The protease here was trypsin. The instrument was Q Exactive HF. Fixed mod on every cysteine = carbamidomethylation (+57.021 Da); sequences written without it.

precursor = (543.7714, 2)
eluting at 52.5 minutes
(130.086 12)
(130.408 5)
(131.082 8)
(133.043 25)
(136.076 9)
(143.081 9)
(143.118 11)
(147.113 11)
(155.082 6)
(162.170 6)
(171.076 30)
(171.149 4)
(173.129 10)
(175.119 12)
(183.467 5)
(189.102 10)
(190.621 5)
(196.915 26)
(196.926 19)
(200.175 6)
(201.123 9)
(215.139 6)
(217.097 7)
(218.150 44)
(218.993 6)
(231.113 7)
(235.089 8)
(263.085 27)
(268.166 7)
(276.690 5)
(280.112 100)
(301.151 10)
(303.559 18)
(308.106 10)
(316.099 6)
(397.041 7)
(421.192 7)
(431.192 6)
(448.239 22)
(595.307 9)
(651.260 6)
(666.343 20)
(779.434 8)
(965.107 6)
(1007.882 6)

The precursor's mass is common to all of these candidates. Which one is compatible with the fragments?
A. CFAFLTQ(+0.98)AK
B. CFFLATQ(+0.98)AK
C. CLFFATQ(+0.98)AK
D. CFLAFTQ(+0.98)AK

Result: D, CFLAFTQ(+0.98)AK.

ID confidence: 98%
Peak annotations:
280.11: a2
218.15: y2
133.04: a1
448.24: y4
666.34: y6
130.09: y1-17
147.11: y1
308.11: b2
201.12: y2-17
595.31: y5
779.43: y7
421.19: b3